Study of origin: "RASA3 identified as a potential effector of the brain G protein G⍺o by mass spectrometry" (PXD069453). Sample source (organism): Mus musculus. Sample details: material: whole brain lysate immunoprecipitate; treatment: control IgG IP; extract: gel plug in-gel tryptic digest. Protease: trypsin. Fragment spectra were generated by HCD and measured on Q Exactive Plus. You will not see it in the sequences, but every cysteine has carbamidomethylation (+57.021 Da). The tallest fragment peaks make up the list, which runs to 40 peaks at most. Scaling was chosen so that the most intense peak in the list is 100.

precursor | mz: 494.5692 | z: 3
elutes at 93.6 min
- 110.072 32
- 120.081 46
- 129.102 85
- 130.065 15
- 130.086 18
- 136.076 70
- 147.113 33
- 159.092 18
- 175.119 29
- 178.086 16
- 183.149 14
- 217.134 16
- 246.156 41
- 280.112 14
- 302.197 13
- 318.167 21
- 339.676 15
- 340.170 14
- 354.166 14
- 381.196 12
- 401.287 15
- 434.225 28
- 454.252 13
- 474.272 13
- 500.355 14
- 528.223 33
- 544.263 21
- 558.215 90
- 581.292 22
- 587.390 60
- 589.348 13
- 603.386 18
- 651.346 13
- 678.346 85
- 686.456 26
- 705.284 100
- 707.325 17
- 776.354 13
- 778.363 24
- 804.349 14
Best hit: (+42.01)-DREDFVPFTGEK (0.70)
Peak labels: 147.113 y1; 434.225 y4; 581.292 y5; 678.346 y6; 339.676 y6(2+); 558.215 b4; 705.284 b5; 804.349 b6; 129.102 y1-H2O; 130.086 y1-NH3; 776.354 a6; 120.081 Imm-F